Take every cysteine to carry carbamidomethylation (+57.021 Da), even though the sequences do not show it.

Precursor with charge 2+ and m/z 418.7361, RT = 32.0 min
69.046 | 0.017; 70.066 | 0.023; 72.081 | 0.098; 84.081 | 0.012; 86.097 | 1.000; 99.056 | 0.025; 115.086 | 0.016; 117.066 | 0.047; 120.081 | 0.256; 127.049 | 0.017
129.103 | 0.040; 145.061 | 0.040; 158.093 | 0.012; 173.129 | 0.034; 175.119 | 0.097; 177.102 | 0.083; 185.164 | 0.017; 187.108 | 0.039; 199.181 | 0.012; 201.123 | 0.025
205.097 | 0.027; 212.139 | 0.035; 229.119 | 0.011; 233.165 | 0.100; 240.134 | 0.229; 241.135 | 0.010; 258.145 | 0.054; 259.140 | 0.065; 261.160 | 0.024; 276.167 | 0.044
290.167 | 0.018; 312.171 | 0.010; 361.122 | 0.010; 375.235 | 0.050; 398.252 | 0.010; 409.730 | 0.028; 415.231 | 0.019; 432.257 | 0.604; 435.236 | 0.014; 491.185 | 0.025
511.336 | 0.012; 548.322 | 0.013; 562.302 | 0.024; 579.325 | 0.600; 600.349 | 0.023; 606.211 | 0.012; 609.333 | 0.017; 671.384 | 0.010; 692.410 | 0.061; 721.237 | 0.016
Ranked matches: {"GSLFGVTR": 0.99}
Modified residues: none; Elemental formula: C37H61N11O11; Calculated monoisotopic mass: 835.4552 Da; Mass error: +2.9 ppm; Cleavages seen: 6 of 7; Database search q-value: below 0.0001; Measured neutral mass: 835.458 Da; Order taken from the database: G1-S2
Annotation: immonium V = 72.081, immonium L/I = 86.097, a(2)+ = 117.066, immonium F = 120.081, b(2)-H2O+ = 127.049, b(2)+ = 145.061, y(1)-NH3+ = 158.093, SL-CO internal = 173.129, y(1)+ = 175.119, FG-CO internal = 177.102, SL internal = 201.123, FG internal = 205.097, LF-CO internal = 233.165, b(3)-H2O+ = 240.134, b(3)+ = 258.145, y(2)-NH3+ = 259.140, LF internal = 261.160, y(2)+ = 276.167, y(5)++ = 290.167, y(3)+ = 375.235, precursor-H2O++ = 409.730, y(4)-NH3+ = 415.231, y(4)+ = 432.257, y(5)-NH3+ = 562.302, y(5)+ = 579.325, y(6)+ = 692.410

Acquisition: The sample was sourced from Burkholderia sp. H5.7(2011). Experimental condition: strain: SRS-46; genome: SAMN08567954; material: cells; treatment: untreated (no uranium); dose: 0 µM uranium; time: 1 day; medium: 4 M medium with 0.04% yeast extract. The protease used was trypsin. Instrument | Q Exactive.